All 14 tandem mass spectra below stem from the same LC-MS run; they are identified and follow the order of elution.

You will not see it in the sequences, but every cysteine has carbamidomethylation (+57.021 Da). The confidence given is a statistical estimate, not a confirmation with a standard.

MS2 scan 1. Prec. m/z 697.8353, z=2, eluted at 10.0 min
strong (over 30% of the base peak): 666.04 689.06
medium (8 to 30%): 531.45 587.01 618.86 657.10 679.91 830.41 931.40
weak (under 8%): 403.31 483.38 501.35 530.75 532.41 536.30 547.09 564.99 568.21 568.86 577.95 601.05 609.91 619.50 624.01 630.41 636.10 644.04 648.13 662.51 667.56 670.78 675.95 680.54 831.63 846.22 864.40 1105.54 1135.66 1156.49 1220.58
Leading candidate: ASTGM[Oxidation]TPSDKIDR
Match probability: 99%
Molecular formula: C55H95N17O23S; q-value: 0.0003; Measured neutral mass: 1393.656 Da
Assignments: 403.31: y(3), 531.45: y(4), 830.41: y(7), 931.40: y(8), 1135.66: y(10), 618.86: y(11)(2+), 864.40: b(9), 1105.54: b(11), 1220.58: b(12), 609.91: y(11)-H2O(2+), 689.06: parent-H2O(2+), 532.41: y(4)+i

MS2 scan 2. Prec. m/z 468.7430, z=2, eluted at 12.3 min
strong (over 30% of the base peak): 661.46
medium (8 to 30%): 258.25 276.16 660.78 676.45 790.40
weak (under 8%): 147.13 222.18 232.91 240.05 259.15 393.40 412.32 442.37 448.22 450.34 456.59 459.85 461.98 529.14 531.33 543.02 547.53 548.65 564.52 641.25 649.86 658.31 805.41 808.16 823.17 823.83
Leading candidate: LFERDEK
Match probability: 99%
Molecular formula: C41H65N11O14; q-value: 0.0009; Measured neutral mass: 935.471 Da
Assignments: 147.13: y(1), 276.16: y(2), 547.53: y(4), 676.45: y(5), 412.32: y(6)(2+), 661.46: b(5), 790.40: b(6), 258.25: y(2)-H2O, 658.31: y(5)-H2O, 459.85: parent-H2O(2+)

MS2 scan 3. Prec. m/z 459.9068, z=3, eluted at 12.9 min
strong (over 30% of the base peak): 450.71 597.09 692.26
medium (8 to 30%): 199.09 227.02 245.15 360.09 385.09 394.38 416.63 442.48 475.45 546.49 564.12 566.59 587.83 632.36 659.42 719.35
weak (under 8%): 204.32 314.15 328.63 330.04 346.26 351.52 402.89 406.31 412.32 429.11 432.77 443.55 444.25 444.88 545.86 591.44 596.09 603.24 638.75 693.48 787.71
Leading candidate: M[Oxidation]KTDVQIAQEAK
Match probability: 90%
Molecular formula: C57H100N16O21S; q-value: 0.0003; Protein's organism: Acetobacterium wieringae; Measured neutral mass: 1376.699 Da
Assignments: 475.45: y(4), 546.49: y(5), 659.42: y(6), 787.71: y(7), 394.38: y(7)(2+), 591.44: b(5), 719.35: b(6), 416.63: b(7)(2+), 360.09: b(6)(2+) or b(3)-NH3

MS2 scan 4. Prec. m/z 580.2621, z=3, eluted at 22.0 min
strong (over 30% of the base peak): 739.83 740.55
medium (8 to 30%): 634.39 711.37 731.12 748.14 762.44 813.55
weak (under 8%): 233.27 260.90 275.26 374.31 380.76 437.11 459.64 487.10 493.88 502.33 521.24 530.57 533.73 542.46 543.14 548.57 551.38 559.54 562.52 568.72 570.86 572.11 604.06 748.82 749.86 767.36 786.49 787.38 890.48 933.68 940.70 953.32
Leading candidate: IFGPQKDWECNCGK
Match probability: 99%
Molecular formula: C75H111N21O23S2; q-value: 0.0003; Protein's organism: Acetobacterium wieringae; Measured neutral mass: 1737.764 Da
Assignments: 767.36: y(6), 953.32: y(7), 711.37: y(11)(2+), 739.83: y(12)(2+), 813.55: y(13)(2+), 260.90: b(2), 543.14: b(5), 786.49: b(7), 551.38: b(9)(2+), 731.12: y(12)-H2O(2+) or y(12)-NH3(2+), 787.38: b(7)+i

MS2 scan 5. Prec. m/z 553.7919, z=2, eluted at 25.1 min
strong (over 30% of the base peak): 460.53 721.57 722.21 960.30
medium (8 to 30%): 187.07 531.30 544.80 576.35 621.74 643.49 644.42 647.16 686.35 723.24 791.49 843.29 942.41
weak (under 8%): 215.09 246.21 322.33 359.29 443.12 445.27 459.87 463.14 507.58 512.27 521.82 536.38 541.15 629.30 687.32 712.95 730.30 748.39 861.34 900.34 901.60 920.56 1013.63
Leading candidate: DAEM[Oxidation]LATIVK
Match probability: 99%
Molecular formula: C47H83N11O17S; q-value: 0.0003; Protein's organism: Acetobacterium wieringae; Measured neutral mass: 1105.569 Da
Assignments: 246.21: y(2), 359.29: y(3), 460.53: y(4), 531.30: y(5), 644.42: y(6), 791.49: y(7), 920.56: y(8), 187.07: b(2), 463.14: b(4), 576.35: b(5), 647.16: b(6), 748.39: b(7), 861.34: b(8), 960.30: b(9), 445.27: b(4)-H2O, 629.30: b(6)-H2O, 730.30: b(7)-H2O, 843.29: b(8)-H2O, 942.41: b(9)-H2O, 544.80: parent-H2O(2+)

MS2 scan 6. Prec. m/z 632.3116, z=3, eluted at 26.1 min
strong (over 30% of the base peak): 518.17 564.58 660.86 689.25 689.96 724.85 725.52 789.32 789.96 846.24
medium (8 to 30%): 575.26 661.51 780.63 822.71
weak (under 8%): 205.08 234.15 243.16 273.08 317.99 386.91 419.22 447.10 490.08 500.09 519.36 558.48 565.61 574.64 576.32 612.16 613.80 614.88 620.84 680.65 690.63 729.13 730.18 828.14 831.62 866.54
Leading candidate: GFLEAGPGYGGSDLPKDSK
Match probability: 99%
Molecular formula: C84H127N21O29; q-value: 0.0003; Measured neutral mass: 1893.913 Da
Assignments: 234.15: y(2), 612.16: y(12)(2+), 660.86: y(13)(2+), 689.25: y(14)(2+), 724.85: y(15)(2+), 789.32: y(16)(2+), 846.24: y(17)(2+), 564.58: y(17)(3+), 205.08: b(2), 317.99: b(3), 447.10: b(4), 518.17: b(5), 575.26: b(6), 661.51: b(14)(2+), 831.62: b(17)(2+), 780.63: y(16)-H2O(2+) or y(16)-NH3(2+), 822.71: b(17)-H2O(2+) or b(17)-NH3(2+), 519.36: b(5)+i, 576.32: b(6)+i

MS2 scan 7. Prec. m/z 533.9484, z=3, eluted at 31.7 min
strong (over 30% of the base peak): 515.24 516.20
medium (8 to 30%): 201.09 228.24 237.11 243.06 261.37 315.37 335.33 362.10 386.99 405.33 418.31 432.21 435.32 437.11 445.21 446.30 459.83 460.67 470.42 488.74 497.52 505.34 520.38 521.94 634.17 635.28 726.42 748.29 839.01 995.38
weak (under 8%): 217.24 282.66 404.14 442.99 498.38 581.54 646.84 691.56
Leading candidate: VTGVDYLTSYSVAPK
Match probability: 90%
Molecular formula: C73H114N16O24; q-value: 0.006; Protein's organism: Anaerotignum neopropionicum; Measured neutral mass: 1598.823 Da
Assignments: 315.37: y(3), 201.09: b(2), 635.28: b(6), 748.29: b(7), 691.56: y(13)-H2O(2+), 459.83: b(9)-H2O(2+)

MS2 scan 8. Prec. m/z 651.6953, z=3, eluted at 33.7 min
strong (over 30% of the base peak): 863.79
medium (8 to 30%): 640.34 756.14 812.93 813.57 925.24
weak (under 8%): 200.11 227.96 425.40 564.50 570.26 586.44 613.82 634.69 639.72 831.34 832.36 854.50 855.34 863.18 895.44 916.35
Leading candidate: NLTNPIEVIKGDDGQIVK
Match probability: 90%
Molecular formula: C85H145N23O29; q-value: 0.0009; Measured neutral mass: 1952.064 Da
Assignments: 831.34: y(8), 756.14: y(14)(2+), 812.93: y(15)(2+), 863.79: y(16)(2+), 227.96: b(2), 200.11: a(2), 832.36: y(8)+i

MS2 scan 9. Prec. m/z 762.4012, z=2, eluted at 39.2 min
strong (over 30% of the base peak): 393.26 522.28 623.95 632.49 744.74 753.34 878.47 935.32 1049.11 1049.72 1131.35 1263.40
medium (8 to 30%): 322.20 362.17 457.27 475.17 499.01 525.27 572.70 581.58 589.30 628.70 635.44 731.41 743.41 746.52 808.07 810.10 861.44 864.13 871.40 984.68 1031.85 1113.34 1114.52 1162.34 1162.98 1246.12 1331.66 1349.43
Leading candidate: FITLNGDQLEAFR
Match probability: 99%
Molecular formula: C69H106N18O21; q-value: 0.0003; Measured neutral mass: 1522.788 Da
Assignments: 322.20: y(2), 393.26: y(3), 522.28: y(4), 635.44: y(5), 878.47: y(7), 935.32: y(8), 1049.72: y(9), 525.27: y(9)(2+), 1162.34: y(10), 581.58: y(10)(2+), 1263.40: y(11), 632.49: y(11)(2+), 362.17: b(3), 475.17: b(4), 589.30: b(5), 1131.35: b(10), 1349.43: b(12), 572.70: y(10)-H2O(2+), 457.27: b(4)-H2O, 871.40: b(8)-H2O, 1113.34: b(10)-H2O, 1114.52: b(10)-NH3, 1331.66: b(12)-H2O, 861.44: y(7)-NH3 or a(8), 753.34: parent-H2O(2+)

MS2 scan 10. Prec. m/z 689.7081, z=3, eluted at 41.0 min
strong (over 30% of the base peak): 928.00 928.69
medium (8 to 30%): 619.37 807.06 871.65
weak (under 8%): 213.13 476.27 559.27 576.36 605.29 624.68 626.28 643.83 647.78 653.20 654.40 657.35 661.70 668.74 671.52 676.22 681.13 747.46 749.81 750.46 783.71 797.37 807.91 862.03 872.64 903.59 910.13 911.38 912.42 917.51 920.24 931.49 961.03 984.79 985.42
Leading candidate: VILENYGYEIVDLGKDVK
Match probability: 90%
Molecular formula: C95H151N21O30; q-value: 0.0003; Measured neutral mass: 2066.102 Da
Assignments: 668.74: y(12)(2+), 807.06: y(14)(2+), 871.65: y(15)(2+), 928.00: y(16)(2+), 619.37: y(16)(3+), 984.79: y(17)(2+), 213.13: b(2), 911.38: b(16)(2+)

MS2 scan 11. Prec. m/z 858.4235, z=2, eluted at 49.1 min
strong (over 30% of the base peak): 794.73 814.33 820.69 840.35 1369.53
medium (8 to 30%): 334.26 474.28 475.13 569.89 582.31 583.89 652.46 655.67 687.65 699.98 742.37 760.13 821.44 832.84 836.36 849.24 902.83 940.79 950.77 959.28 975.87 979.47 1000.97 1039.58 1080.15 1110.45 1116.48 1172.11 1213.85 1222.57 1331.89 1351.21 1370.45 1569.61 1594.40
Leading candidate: NMTFDQLSDFIGLSK
Match probability: 90%
Molecular formula: C76H118N18O25S; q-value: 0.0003; Protein's organism: Acetobacterium wieringae; Measured neutral mass: 1714.832 Da
Assignments: 979.47: y(9), 1222.57: y(11), 1569.61: b(14), 1369.53: b(12) or y(12), 849.24: parent-H2O(2+)

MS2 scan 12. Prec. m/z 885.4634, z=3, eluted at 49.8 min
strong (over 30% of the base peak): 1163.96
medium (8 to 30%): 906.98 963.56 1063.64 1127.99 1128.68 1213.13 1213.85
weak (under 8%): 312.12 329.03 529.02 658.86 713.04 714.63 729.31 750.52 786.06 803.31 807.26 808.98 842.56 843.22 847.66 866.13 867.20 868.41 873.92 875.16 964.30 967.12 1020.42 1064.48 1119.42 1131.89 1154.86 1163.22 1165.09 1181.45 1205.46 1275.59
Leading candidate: NDVAESLIEAIALM[Oxidation]SEADKHLVAAK
Match probability: 90%
Molecular formula: C114H192N30O40S; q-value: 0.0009; Protein's organism: Acetobacterium wieringae; Measured neutral mass: 2653.368 Da
Assignments: 750.52: y(14)(2+), 906.98: y(17)(2+), 963.56: y(18)(2+), 1020.42: y(19)(2+), 1127.99: y(21)(2+), 1163.96: y(22)(2+), 1213.13: y(23)(2+), 847.66: y(24)(3+), 329.03: b(3), 729.31: b(7), 312.12: b(3)-NH3, 1063.64: y(20)(2+) or y(10)-H2O

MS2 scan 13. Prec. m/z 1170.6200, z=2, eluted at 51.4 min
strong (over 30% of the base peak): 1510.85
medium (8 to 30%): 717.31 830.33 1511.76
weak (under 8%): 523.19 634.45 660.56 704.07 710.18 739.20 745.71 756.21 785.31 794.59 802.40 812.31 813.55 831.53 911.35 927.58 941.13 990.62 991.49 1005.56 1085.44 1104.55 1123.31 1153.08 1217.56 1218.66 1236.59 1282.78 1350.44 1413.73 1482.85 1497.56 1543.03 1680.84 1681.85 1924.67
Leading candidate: AVCESLGIPPVLNFGPCLAIGR
Match probability: 99%
Molecular formula: C104H170N28O29S2; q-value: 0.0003; Measured neutral mass: 2339.225 Da
Assignments: 990.62: y(9), 1104.55: y(10), 1217.56: y(11), 1510.85: y(14), 756.21: y(14)(2+), 1680.84: y(16), 717.31: b(7), 830.33: b(8), 1236.59: b(12), 1497.56: b(14), 1924.67: b(18), 812.31: b(8)-H2O, 802.40: a(8), 831.53: b(8)+i, 991.49: y(9)+i, 1511.76: y(14)+i, 1681.85: y(16)+i

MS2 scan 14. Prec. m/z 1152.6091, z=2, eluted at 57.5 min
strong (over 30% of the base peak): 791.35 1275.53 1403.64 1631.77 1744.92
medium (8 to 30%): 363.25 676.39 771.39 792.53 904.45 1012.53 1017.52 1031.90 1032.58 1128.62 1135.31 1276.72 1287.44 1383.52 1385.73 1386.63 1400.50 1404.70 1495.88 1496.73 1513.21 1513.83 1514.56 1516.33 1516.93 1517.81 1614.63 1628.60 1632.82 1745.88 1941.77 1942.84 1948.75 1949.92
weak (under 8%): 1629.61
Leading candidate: IQNGFIDLQEELIDTLVSEK
Match probability: 99%
Molecular formula: C102H166N24O36; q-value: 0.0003; Measured neutral mass: 2303.204 Da
Assignments: 363.25: y(3), 676.39: y(6), 791.35: y(7), 904.45: y(8), 1017.52: y(9), 1275.53: y(11), 1403.64: y(12), 1516.93: y(13), 1631.77: y(14), 1744.92: y(15), 1948.75: y(17), 1031.90: y(18)(2+), 1287.44: b(11), 1400.50: b(12), 1513.83: b(13), 1628.60: b(14), 1941.77: b(17), 1128.62: y(10)-H2O, 1385.73: y(12)-H2O, 1386.63: y(12)-NH3, 1614.63: y(14)-NH3, 771.39: b(7)-NH3, 1012.53: b(9)-NH3, 1383.52: b(12)-NH3, 1495.88: b(13)-H2O, 792.53: y(7)+i, 1276.72: y(11)+i, 1404.70: y(12)+i, 1517.81: y(13)+i, 1629.61: b(14)+i, 1632.82: y(14)+i, 1745.88: y(15)+i, 1942.84: b(17)+i, 1949.92: y(17)+i

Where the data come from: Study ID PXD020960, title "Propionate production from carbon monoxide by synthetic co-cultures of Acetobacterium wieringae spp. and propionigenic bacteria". Organisms in this study: Acetobacterium wieringae and Anaerotignum neopropionicum DSM 3847. Experimental condition: strain: Acetobacterium wieringae strain JM + Anaerotignum neopropionicum DSM 3847; material: cell pellet; treatment: carbon monoxide with 20 mM acetate; medium: basal medium with 1 mM formate, 0.1 g/L yeast extract, 20 mM acetate, CO/N2/CO2 (50:30:20) headspace; time: day 4; extract: SDS lysate, in-gel trypsin digest; fraction: gel slice 1. Cleaved with trypsin. The measurements used LTQ Orbitrap as the mass spectrometer and CID for fragmentation. Fragments were measured at unit resolution, so match them within 0.5 m/z.